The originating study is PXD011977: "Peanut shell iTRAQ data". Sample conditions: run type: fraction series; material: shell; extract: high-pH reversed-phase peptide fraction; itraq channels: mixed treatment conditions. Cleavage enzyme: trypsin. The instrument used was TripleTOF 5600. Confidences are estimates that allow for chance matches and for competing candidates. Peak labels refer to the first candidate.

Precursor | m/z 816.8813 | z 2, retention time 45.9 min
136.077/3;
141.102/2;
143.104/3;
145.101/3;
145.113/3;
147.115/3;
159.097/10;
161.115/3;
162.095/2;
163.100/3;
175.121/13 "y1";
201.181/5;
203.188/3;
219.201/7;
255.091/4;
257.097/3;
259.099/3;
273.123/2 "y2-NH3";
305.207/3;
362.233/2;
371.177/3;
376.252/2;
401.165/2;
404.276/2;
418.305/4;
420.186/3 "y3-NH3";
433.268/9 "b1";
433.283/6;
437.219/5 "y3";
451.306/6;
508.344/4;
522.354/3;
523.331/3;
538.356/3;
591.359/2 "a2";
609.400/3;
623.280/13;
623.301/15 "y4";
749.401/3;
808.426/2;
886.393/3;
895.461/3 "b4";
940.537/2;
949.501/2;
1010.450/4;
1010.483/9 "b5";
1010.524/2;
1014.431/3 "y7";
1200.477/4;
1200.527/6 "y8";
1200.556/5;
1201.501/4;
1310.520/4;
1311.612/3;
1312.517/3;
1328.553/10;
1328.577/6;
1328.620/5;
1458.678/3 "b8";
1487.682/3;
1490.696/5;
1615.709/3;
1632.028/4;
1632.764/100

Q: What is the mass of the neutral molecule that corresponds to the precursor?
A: Neutral mass: 1631.748 Da; formula: (m/z − 1.00728) × 2.

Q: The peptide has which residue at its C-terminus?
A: It is arginine (R).

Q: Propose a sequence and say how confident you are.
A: {"(itraq8)-QWEFDWFDR": "99%"}